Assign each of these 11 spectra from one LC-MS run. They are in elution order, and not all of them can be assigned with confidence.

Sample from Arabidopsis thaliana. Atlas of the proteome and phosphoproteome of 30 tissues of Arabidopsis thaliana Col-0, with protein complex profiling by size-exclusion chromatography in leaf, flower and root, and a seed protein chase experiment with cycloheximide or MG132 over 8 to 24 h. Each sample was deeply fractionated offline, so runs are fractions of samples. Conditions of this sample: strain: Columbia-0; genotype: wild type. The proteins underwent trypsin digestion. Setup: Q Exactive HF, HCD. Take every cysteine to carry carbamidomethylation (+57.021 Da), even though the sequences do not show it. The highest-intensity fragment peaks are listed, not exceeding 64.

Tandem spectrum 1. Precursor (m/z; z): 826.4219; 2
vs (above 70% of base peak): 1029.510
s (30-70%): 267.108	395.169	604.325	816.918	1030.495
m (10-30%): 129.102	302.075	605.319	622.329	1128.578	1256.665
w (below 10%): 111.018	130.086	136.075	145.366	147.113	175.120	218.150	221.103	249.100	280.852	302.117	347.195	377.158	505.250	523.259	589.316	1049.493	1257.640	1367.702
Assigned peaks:
m/z 129.10: y1-H2O
m/z 130.09: y1-NH3
m/z 147.11: y1
m/z 218.15: y2
m/z 249.10: b2-H2O
m/z 267.11: b2
m/z 347.20: y3
m/z 377.16: b3-H2O
m/z 395.17: b3
m/z 505.25: b4-H2O
m/z 523.26: b4
m/z 589.32: y5
m/z 604.33: b5-H2O
m/z 622.33: b5
m/z 816.92: precursor-H2O^2
m/z 1029.51: y9
m/z 1128.58: y10
m/z 1256.67: y11
m/z 1367.70: y12-NH3
Call: EHQKVPDDLLEEAK picked at isotope +1
Confidence: secure
Matched intensity: 78%
Bond coverage: 8 of 13
Protein: Proteasome subunit alpha type-3 (PAG1, O23715)
Residues: 223-236
Neutral mass: 1650.829 Da (M+1 peak)

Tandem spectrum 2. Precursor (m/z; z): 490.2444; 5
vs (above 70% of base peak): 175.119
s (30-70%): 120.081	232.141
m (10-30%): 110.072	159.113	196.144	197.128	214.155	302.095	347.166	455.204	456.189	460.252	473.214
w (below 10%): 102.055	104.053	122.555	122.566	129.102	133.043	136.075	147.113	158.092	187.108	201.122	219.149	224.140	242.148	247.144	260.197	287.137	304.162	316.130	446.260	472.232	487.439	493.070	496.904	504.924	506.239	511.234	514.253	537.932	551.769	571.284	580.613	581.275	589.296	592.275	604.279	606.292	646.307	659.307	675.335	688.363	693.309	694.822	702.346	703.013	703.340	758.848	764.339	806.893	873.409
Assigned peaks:
m/z 102.06: imm(E)
m/z 104.05: imm(M)
m/z 110.07: imm(H)
m/z 158.09: y1-NH3
m/z 175.12: y1
m/z 214.16: a2
m/z 224.14: b2-H2O
m/z 232.14: y2
m/z 242.15: b2
m/z 347.17: y3
m/z 460.25: y4
m/z 571.28: y5-H2O
m/z 581.28: b10-H2O^2
m/z 589.30: y5
m/z 688.36: y6
m/z 702.35: b12-H2O^2
m/z 703.01: y18^3
Call: QLPSDMVHRDELHAQVEIDGR picked at isotope +2
Confidence: probable
Matched intensity: 41%
Bond coverage: 8 of 20
Neutral mass: 2446.186 Da (M+2 peak)

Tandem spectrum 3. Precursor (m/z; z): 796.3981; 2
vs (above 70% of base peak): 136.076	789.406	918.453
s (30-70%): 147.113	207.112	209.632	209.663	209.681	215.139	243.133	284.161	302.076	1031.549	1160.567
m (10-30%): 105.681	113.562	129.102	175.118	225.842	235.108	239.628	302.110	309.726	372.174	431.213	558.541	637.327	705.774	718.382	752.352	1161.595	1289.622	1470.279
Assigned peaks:
m/z 129.10: y1-H2O
m/z 147.11: y1
m/z 284.16: b3-H2O
m/z 372.17: internal IEE
m/z 431.21: b4
m/z 718.38: y6
m/z 789.41: y7
m/z 918.45: y8
m/z 1031.55: y9
m/z 1160.57: y10
m/z 1289.62: y11
Call: STIEELEANQSELK picked at isotope +1
Confidence: secure
Matched intensity: 42%
Bond coverage: 7 of 13
Neutral mass: 1590.782 Da (M+1 peak)

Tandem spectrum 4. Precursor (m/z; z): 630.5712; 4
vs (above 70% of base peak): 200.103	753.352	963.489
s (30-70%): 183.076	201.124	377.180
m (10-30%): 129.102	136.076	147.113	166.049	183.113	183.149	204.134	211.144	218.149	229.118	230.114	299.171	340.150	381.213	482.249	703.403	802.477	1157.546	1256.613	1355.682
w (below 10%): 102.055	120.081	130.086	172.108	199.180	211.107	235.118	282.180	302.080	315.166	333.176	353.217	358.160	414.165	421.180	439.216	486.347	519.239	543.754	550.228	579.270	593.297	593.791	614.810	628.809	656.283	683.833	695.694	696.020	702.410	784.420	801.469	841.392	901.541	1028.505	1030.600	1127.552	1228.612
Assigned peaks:
m/z 102.06: imm(E)
m/z 129.10: y1-H2O
m/z 130.09: y1-NH3
m/z 147.11: y1
m/z 172.11: a2
m/z 183.08: b2-NH3
m/z 183.11: internal VT-H2O
m/z 183.15: internal PI-CO
m/z 200.10: b2
m/z 201.12: internal VT
m/z 204.13: y2
m/z 211.11: internal VE-H2O
m/z 211.14: internal PI
m/z 229.12: internal VE
m/z 230.11: internal TGA
m/z 235.12: internal PH
m/z 299.17: b3
m/z 315.17: y3-H2O
m/z 333.18: y3
m/z 340.15: internal VEE-H2O
m/z 358.16: internal VEE
m/z 377.18: y7^2
m/z 421.18: internal PHAD
m/z 482.25: y9^2
m/z 519.24: y5
m/z 550.23: internal PHADE
m/z 683.83: b13-H2O^2
m/z 753.35: y7
m/z 963.49: y9
Call: AQVEEDLREGVTGAVPIPHADEGK picked at isotope +2
Confidence: probable
Matched intensity: 70%
Bond coverage: 8 of 23
Neutral mass: 2518.256 Da (M+2 peak)

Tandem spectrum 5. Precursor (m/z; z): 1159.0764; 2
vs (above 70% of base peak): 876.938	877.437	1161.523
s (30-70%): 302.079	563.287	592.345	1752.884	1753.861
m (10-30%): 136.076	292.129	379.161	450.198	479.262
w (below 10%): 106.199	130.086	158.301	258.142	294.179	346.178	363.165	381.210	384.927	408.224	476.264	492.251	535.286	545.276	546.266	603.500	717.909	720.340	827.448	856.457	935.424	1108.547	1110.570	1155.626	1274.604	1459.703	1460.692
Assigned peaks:
m/z 130.09: y1-NH3
m/z 136.08: imm(Y)
m/z 258.14: y2-H2O
m/z 292.13: internal YQ
m/z 294.18: internal PPV
m/z 346.18: b3-H2O
m/z 363.17: internal YQA
m/z 379.16: internal SYQ
m/z 408.22: internal PPVN
m/z 450.20: internal SYQA
m/z 476.26: y4
m/z 479.26: internal PPVNA
m/z 492.25: b4
m/z 535.29: a5
m/z 545.28: b5-H2O
m/z 546.27: b5-NH3
m/z 563.29: b5
m/z 592.35: internal PPVNAI
m/z 720.34: y6
m/z 856.46: b8
m/z 876.94: y16^2
m/z 877.44: y16^2 iso1
m/z 935.42: y8
m/z 1161.52: y10
m/z 1274.60: y11
m/z 1459.70: y13
m/z 1752.88: y16
Call: LSYQAPPVNAIPESQDESLEK picked at isotope +2
Confidence: probable
Matched intensity: 79%
Bond coverage: 8 of 20
Neutral mass: 2316.138 Da (M+2 peak)

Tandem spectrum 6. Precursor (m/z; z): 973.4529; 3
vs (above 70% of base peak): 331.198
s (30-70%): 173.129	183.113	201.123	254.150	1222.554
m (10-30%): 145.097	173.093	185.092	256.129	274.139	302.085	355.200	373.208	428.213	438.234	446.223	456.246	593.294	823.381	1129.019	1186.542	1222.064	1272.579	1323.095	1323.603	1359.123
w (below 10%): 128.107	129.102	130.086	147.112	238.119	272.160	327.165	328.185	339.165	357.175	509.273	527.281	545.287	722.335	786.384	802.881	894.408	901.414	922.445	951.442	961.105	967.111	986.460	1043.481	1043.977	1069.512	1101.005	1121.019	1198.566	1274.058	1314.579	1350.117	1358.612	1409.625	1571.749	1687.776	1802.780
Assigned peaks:
m/z 129.10: y1-H2O
m/z 130.09: y1-NH3
m/z 145.10: internal TA-CO
m/z 147.11: y1
m/z 173.09: internal TA
m/z 173.13: a2
m/z 183.11: b2-H2O
m/z 185.09: internal PS
m/z 201.12: b2
m/z 254.15: b3-H2O
m/z 256.13: internal TAT-H2O
m/z 272.16: b3
m/z 274.14: internal TAT
m/z 331.20: y3
m/z 355.20: b4-H2O
m/z 373.21: b4
m/z 428.21: y4-H2O
m/z 446.22: y4
m/z 456.25: b5-H2O
m/z 527.28: b6-H2O
m/z 545.29: b6
m/z 593.29: y5
m/z 722.34: y6
m/z 786.38: y14^2
m/z 823.38: y7
m/z 901.41: y16^2
m/z 922.45: y8
m/z 967.11: precursor-NH3^3
m/z 986.46: y18^2
m/z 1043.48: y19^2
m/z 1043.98: y19^2 iso1
m/z 1069.51: y9
m/z 1129.02: y21^2
m/z 1186.54: y22^2
m/z 1198.57: y10
m/z 1222.06: y23^2
m/z 1272.58: y24^2
m/z 1314.58: y25-NH3^2
m/z 1323.10: y25^2
m/z 1323.60: y25^2 iso1
m/z 1350.12: y26-NH3^2
m/z 1358.61: y26^2
m/z 1359.12: y26^2 iso1
m/z 1571.75: y14
Call: VTATTADGNNAVDDGTSKEFVTEFDPSK picked at isotope +2
Confidence: secure
Matched intensity: 81%
Bond coverage: 19 of 27
Neutral mass: 2917.337 Da (M+2 peak)

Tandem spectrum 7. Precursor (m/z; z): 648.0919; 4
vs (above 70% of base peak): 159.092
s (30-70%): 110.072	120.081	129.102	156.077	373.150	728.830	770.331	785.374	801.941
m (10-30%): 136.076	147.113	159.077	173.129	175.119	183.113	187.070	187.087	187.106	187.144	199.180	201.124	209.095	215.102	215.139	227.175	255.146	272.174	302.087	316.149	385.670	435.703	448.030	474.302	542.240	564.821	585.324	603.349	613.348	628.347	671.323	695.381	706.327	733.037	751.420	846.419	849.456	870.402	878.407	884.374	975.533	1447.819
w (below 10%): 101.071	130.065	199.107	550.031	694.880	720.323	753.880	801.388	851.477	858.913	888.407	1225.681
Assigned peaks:
m/z 101.07: imm(Q)
m/z 110.07: imm(H)
m/z 136.08: imm(Y)
m/z 156.08: y1
m/z 173.13: a2
m/z 183.11: b2-H2O
m/z 201.12: b2
m/z 255.15: y2
m/z 564.82: y9^2
m/z 613.35: y10^2
m/z 628.35: y5
m/z 694.88: y11^2
m/z 695.38: y11^2 iso1
m/z 751.42: y12^2
m/z 801.94: y13^2
m/z 851.48: y14^2
m/z 870.40: b9-H2O
m/z 888.41: b9
m/z 1225.68: y10
Call: ISAQTDANSVTLYPHHILPYLVH
Confidence: secure
Matched intensity: 32%
Bond coverage: 10 of 22
Neutral mass: 2588.338 Da
Cleavage: one end was not made by the enzyme

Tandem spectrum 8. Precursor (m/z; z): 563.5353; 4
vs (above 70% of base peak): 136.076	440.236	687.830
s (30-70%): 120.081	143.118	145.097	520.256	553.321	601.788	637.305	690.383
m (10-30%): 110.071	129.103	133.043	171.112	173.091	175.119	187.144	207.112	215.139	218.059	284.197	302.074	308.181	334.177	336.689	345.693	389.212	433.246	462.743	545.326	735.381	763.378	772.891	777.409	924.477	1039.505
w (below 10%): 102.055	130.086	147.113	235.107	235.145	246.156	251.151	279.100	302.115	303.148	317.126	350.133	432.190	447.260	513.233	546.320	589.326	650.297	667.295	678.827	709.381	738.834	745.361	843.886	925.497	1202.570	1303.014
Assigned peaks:
m/z 110.07: imm(H)
m/z 120.08: imm(F)
m/z 133.04: imm(C(cam))
m/z 136.08: imm(Y)
m/z 143.12: a2
m/z 145.10: internal TA-CO
m/z 171.11: b2
m/z 173.09: internal TA
m/z 175.12: y1
m/z 187.14: internal IT-CO
m/z 207.11: internal AY-CO
m/z 215.14: internal IT
m/z 218.06: internal CG
m/z 235.11: internal AY
m/z 246.16: y2
m/z 251.15: internal HI
m/z 279.10: internal YD
m/z 284.20: b3
m/z 317.13: internal VCG
m/z 334.18: internal GLY
m/z 345.69: y6^2
m/z 350.13: internal AYD
m/z 389.21: y7^2
m/z 432.19: internal CGIT
m/z 433.25: internal GLYV
m/z 440.24: y4
m/z 447.26: b4
m/z 462.74: y8^2
m/z 520.26: y9^2
m/z 553.32: y5
m/z 601.79: y10^2
m/z 637.31: y11^2
m/z 678.83: y12-H2O^2
m/z 687.83: y12^2
m/z 690.38: y6
m/z 735.38: a7
m/z 763.38: b7
m/z 777.41: y7
m/z 843.89: y15-H2O^2
m/z 924.48: y8
m/z 1039.51: y9
m/z 1202.57: y10
Call: IGLYVCGITAYDFSHIGHAR picked at isotope +1
Confidence: secure
Matched intensity: 84%
Bond coverage: 15 of 19
Neutral mass: 2250.112 Da (M+1 peak)

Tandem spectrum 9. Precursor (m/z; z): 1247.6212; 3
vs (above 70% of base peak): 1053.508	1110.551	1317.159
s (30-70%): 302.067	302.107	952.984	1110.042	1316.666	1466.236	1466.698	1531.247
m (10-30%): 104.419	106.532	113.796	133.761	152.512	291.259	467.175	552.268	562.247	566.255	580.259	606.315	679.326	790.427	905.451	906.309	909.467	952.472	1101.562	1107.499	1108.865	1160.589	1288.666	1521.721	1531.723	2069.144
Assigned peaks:
m/z 467.18: internal SSEY
m/z 562.25: b5-H2O
m/z 580.26: b5
m/z 606.32: y6
m/z 679.33: b6
m/z 790.43: y8
m/z 905.45: y9
m/z 952.47: y19^2
m/z 1053.51: y21^2
m/z 1107.50: b10
m/z 1110.04: y22^2
m/z 1110.55: y22^2 iso1
m/z 1316.67: y27^2
m/z 1317.16: y27^2 iso1
m/z 1466.24: y30^2
m/z 1466.70: b29-NH3^2
m/z 1521.72: y31-H2O^2
Call: LSSEYVEGNQGGSLVLSDSPQDSTAALKDALSSDVAK picked at isotope +2
Confidence: uncertain
Next best: LSSEYVEGN[Deamidated]QGGSLVLSDSPQDSTAALKDALSSDVAK picked at isotope +1, outside chance; LSSEYVEGNQGGSLVLSDSPQ[Deamidated]DSTAALKDALSSDVAK picked at isotope +1, outside chance
Either deamidation, or the instrument picked a heavier isotope.
Neutral mass: 3739.842 Da (M+2 peak)

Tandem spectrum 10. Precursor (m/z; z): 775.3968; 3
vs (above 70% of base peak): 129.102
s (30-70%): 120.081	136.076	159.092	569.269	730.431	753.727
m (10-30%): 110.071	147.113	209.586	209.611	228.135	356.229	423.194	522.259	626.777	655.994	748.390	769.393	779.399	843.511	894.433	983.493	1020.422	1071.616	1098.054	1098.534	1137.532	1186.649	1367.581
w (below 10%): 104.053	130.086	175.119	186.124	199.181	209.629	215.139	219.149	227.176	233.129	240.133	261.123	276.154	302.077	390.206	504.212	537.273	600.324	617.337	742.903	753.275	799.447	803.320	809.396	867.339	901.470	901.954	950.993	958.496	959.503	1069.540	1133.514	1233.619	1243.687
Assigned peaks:
m/z 104.05: imm(M)
m/z 120.08: b3-H2O^2
m/z 129.10: y1-H2O
m/z 130.09: y1-NH3
m/z 147.11: y1
m/z 159.09: imm(W)
m/z 186.12: b2
m/z 199.18: internal LL-CO
m/z 227.18: internal LL
m/z 228.14: internal NL
m/z 240.13: b3-NH3
m/z 276.15: y2
m/z 356.23: b4
m/z 390.21: y6^2
m/z 423.19: y3
m/z 522.26: y4
m/z 569.27: y9^2
m/z 600.32: b6-NH3
m/z 617.34: b6
m/z 626.78: y10^2
m/z 730.43: b7
m/z 753.73: precursor-CH4SO^3
m/z 769.39: precursor-NH3^3
m/z 779.40: y6
m/z 843.51: b8
m/z 894.43: y7
m/z 901.47: b16^2
m/z 950.99: b17^2
m/z 1069.54: y18^2
m/z 1071.62: b10
m/z 1098.05: y19^2
m/z 1137.53: y9
m/z 1186.65: b11
m/z 1243.69: b12
m/z 1367.58: y11
Call: KGAVFNLLLDDGWDKEVM[Oxidation]EK picked at isotope +1
Confidence: secure
Matched intensity: 69%
Bond coverage: 16 of 19
Neutral mass: 2323.169 Da (M+1 peak)

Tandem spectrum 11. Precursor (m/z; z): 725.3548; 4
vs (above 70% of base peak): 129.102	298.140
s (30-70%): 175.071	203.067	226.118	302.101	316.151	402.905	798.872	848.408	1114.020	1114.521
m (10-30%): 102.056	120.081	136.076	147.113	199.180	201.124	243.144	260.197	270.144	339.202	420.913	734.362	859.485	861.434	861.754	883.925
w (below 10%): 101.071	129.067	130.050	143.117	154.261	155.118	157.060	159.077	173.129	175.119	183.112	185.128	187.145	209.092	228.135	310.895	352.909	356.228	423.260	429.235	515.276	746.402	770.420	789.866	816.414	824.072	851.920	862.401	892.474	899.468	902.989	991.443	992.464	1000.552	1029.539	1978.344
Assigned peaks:
m/z 102.06: imm(E)
m/z 120.08: imm(F)
m/z 129.10: y1-H2O
m/z 136.08: imm(Y)
m/z 147.11: y1
m/z 173.13: internal SL-CO
m/z 175.07: a2
m/z 183.11: internal SL-H2O
m/z 201.12: internal SL
m/z 203.07: b2
m/z 228.14: internal LN
m/z 243.14: internal NK
m/z 260.20: y2
m/z 298.14: b3-H2O
m/z 316.15: b3
m/z 356.23: internal LNK
m/z 423.26: y3
m/z 429.24: b4
m/z 734.36: y12^2
m/z 770.42: y6
m/z 789.87: y13-H2O^2
m/z 798.87: y13^2
m/z 816.41: y14-CH4SO^2
m/z 848.41: y14^2
m/z 861.43: y22^3
m/z 883.93: y15^2
m/z 1114.02: y19^2
m/z 1114.52: y19^2 iso1
Call: DSLLNKPFSEAVEDMSHNLSM[Oxidation]IYLK picked at isotope +1
Confidence: favoured
Next best: DSLLN[Deamidated]KPFSEAVEDMSHNLSM[Oxidation]IYLK, outside chance; DSLLNKPFSEAVEDM[Oxidation]SHNLSMIYLK picked at isotope +1, outside chance
Neutral mass: 2897.390 Da (M+1 peak)